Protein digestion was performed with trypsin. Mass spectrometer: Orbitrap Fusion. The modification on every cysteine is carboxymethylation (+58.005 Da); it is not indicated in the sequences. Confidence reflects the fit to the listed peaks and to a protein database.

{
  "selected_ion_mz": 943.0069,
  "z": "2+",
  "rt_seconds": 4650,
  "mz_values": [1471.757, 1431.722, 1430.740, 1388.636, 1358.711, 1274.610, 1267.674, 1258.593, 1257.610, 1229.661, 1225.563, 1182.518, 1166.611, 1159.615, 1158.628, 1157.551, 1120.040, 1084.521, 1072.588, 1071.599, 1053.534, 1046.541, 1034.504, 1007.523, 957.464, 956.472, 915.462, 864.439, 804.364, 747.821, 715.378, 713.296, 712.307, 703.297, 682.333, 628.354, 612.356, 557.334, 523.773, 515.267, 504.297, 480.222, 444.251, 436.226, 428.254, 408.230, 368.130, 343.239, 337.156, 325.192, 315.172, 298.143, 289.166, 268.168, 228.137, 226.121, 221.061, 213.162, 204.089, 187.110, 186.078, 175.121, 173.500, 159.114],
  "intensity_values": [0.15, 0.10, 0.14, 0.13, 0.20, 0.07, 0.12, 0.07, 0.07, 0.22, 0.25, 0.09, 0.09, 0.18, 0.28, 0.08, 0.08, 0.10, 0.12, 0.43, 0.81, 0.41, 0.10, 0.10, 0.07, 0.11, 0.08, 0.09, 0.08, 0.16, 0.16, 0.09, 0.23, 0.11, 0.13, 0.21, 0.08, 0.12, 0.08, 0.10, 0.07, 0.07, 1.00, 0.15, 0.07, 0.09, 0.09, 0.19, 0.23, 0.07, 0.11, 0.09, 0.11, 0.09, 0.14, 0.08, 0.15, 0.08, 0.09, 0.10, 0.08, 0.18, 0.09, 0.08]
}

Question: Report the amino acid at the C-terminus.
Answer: Lysine, K.

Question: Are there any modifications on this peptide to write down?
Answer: The answer is no.

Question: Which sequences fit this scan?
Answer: {"VSVQLEASPAFQAIPAEK": "99%"}

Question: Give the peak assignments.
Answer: 159.114 is a2; 187.110 is b2; 268.168 is b3-H2O; 298.143 is int. PAE; 315.172 is int. SVQ; 428.254 is int. SVQL; 444.251 is y4; 515.267 is int. PAFQA; 557.334 is y5; 628.354 is int. PAFQAI; 1071.599 is y10; 1158.628 is y11; 1229.661 is y12; 1358.711 is y13

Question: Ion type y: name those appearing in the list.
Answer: y4, y5, y10, y11, y12 and y13.

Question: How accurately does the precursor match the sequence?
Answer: We calculate m/z 943.0069, so the error is 0.0 ppm.

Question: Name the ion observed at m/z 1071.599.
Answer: At m/z 1071.599 the ion is y10, which denotes the last 10 residues (PAFQAIPAEK), charge 1+.

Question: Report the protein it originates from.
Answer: Pregnancy zone protein-like (A0A8D1F4Z3), residues 875 to 892; the same sequence is also encoded elsewhere (other genes: 12).